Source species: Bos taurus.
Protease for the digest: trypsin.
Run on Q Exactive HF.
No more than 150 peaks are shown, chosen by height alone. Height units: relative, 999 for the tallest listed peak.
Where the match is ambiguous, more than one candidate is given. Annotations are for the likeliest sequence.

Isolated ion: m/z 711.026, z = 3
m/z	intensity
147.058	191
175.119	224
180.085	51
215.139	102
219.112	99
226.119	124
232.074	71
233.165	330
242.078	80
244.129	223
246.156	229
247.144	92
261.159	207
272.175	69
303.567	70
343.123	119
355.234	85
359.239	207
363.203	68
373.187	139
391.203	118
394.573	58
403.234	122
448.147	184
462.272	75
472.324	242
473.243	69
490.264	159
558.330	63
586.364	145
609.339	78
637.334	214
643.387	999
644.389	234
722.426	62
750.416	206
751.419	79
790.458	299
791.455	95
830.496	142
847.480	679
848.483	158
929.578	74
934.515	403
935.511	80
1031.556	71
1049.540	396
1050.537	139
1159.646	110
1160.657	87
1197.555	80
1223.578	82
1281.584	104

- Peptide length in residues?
  It has 19 residues.

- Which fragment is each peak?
  y1 175.12, int IT 215.14, b2-H2O 226.12, int GC(pam) 232.07, int FI-CO 233.17, b2 244.13, y2 246.16, int FV 247.14, int FI 261.16, y3 359.24, a3 363.20, b3-H2O 373.19, b3 391.20, int TGC(pam)D 448.15, a4 462.27, y4 472.32, b4-NH3 473.24, b4 490.26, y5 586.36, a5 609.34, b5 637.33, y6 643.39, y6 iso1 644.39, a6 722.43, b6 750.42, b6 iso1 751.42, y7 790.46, y7 iso1 791.46, y8 847.48, y8 iso1 848.48, y9 934.52, y9 iso1 935.51, y10 1049.54, y10 iso1 1050.54, b10 1197.56, y11 1223.58

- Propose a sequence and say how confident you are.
  DKFVFITGC(pam)DSGFGNLLAR
Estimated probability: 99%
Lower-ranked matches: none found

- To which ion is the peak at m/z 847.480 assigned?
  At m/z 847.480: y8, corresponding to the last 8 residues (GFGNLLAR), charge 1+.

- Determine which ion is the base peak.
  The peak at m/z 643.387 is y6: the last 6 residues (GNLLAR), charge 1+.

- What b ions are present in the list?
  b2, b3, b4, b5, b6 and b10.

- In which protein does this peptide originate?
  Retinol dehydrogenase 16-like (A0A3Q1NIN1), residues 29 to 47 (other genes whose proteins hold it: 1).